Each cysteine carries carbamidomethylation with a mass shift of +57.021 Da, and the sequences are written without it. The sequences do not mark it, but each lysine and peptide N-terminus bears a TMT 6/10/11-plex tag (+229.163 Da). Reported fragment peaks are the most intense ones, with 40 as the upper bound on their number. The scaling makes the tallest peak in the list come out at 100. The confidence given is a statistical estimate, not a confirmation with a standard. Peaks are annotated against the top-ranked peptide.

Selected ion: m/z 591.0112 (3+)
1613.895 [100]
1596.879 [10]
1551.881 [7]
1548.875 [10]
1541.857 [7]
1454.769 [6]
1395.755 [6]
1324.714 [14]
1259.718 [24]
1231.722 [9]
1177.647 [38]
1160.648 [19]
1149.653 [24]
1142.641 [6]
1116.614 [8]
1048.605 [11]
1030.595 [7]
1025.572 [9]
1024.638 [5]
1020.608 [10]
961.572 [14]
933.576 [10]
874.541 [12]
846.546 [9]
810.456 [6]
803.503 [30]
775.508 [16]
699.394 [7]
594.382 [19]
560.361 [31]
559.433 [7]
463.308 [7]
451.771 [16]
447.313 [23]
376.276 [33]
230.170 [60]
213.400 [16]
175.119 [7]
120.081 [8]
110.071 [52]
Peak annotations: y1 (376.276); y2 (447.313); y3 (594.382); y5 (810.456); b3 (803.503); b4 (874.541); b5 (961.572); b6 (1048.605); b7 (1177.647); b8 (1324.714); b9 (1395.755); b6-H2O (1030.595); a1 (559.433); a3 (775.508); a4 (846.546); a5 (933.576); a6 (1020.608); a7 (1149.653); Imm-F (120.081); whole tag (230.170)
Suggested sequence: KSEASSEFAK - high
Monoisotopic mass: 1770.0132 Da; Intensity explained: 50%; Cleavages seen: 7 of 9; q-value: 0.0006; From protein: Pre-mRNA-splicing factor ATP-dependent RNA helicase PRP16 (DHX38, Q92620); Taxon: Homo sapiens; Measured neutral mass: 1770.012 Da

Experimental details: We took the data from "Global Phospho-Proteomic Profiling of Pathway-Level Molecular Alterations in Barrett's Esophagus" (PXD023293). The specimen is from Homo sapiens. Recorded for this sample: material: esophageal biopsy; multiplexed: Barrett's esophagus, paired adjacent normal and non-Barrett's control biopsies. Proteins were digested with trypsin. Acquired on Q Exactive HF-X. Peaks come from MaxQuant's processed lists, in which most multiply charged fragments are given as 1+.